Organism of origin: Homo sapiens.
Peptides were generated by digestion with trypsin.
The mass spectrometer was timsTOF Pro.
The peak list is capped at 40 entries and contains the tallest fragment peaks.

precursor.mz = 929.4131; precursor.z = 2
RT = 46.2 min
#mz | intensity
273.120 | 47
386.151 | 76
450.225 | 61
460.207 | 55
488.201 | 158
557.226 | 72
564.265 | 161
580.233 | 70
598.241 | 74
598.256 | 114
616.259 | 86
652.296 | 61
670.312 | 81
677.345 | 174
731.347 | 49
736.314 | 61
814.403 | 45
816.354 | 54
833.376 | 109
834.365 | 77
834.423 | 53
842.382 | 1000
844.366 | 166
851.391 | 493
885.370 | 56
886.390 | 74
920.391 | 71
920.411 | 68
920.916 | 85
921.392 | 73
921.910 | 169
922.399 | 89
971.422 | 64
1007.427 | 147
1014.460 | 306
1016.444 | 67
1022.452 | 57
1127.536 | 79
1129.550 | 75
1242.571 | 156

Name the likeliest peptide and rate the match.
{"SSPDTQDLYC[Propionamide]LNESSK": "high, 99%"}

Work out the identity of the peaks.
842.382 is y14++, 851.391 is y7, 1014.460 is y8, 677.345 is y6, 844.366 is b8, 564.265 is y5, 488.201 is b5, 1242.571 is y10, 1007.427 is b9, 833.376 is y7-H2O, 616.259 is b6, 920.916 is precursor-NH3++, 1127.536 is y9, 834.365 is y7-NH3, 598.241 is b6-H2O, 920.411 is precursor-H2O++, 450.225 is y4, 460.207 is a5

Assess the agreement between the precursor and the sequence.
Error +1.0 ppm vs. calculated m/z 929.4122.

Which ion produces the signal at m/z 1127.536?
Assignment for m/z 1127.536: y9, i.e. the last 9 residues (LYCLNESSK), charge 1+.

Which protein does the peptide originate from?
BDNF/NT-3 growth factors receptor (NTRK2, Q16620), residues 167 to 182.